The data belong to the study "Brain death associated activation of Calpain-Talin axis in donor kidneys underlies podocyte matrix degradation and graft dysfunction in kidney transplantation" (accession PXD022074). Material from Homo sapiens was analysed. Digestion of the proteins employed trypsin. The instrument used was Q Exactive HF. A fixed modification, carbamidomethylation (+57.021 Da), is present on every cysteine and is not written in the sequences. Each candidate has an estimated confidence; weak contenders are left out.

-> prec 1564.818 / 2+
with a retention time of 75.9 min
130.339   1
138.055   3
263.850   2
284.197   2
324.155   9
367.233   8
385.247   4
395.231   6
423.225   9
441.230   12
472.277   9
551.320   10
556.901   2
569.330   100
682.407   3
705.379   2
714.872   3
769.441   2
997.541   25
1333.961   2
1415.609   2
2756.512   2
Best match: AVLTIDEKGTEAAGAMFLEAIPMSIPPEVK (0.60)
Observed mass: 3127.621 Da
Peak identities: 472.277 (y4), 569.330 (y5), 682.407 (y6), 769.441 (y7), 997.541 (y9), 284.197 (b3), 385.247 (b4), 551.320 (y5-H2O), 367.233 (b4-H2O), 324.155 (internal PPE), 395.231 (internal SIPP), 423.225 (internal PPEV)